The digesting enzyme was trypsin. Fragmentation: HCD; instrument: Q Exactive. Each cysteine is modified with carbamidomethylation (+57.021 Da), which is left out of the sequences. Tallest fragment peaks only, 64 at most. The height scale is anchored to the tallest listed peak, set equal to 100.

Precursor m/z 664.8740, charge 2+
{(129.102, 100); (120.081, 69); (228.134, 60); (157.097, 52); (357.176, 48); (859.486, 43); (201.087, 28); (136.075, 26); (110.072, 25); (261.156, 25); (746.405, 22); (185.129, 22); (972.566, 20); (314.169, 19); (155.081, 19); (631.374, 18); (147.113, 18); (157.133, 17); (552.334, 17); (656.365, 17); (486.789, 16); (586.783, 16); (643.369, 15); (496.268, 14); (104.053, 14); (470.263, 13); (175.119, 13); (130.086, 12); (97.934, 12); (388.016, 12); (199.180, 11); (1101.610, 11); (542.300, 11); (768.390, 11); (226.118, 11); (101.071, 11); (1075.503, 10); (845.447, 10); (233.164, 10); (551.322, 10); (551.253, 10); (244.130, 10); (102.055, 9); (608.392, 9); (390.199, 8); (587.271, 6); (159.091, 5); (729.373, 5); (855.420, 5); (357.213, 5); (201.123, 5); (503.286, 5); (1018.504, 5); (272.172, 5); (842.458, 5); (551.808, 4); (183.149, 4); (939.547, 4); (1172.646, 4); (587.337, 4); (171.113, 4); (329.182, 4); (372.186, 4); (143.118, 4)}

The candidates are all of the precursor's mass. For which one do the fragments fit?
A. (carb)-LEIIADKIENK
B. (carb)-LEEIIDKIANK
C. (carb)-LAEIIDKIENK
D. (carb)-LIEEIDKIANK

Result: C, (carb)-LAEIIDKIENK. Matched b and y ion counts: 9 for A, 4 for B, 16 for C and 4 for D.

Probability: 0.90
Peak labels:
| m/z | ion |
|---|---|
| 102.06 | imm(E) |
| 129.10 | a(1)+ |
| 130.09 | y(1)-NH3+ |
| 147.11 | y(1)+ |
| 157.10 | b(1)+ |
| 201.09 | internal AE |
| 228.13 | b(2)+ |
| 244.13 | y(2)-NH3+ |
| 261.16 | y(2)+ |
| 314.17 | internal AEI |
| 329.18 | a(3)+ |
| 357.18 | b(3)+ |
| 357.21 | internal IDK |
| 372.19 | y(3)-H2O+ |
| 390.20 | y(3)+ |
| 470.26 | b(4)+ |
| 486.79 | y(8)++ |
| 503.29 | y(4)+ |
| 542.30 | y(9)-H2O++ |
| 631.37 | y(5)+ |
| 656.37 | p-NH3++ |
| 729.37 | y(6)-NH3+ |
| 746.41 | y(6)+ |
| 842.46 | y(7)-NH3+ |
| 859.49 | y(7)+ |
| 939.55 | b(8)+ |
| 972.57 | y(8)+ |
| 1101.61 | y(9)+ |
| 1172.65 | y(10)+ |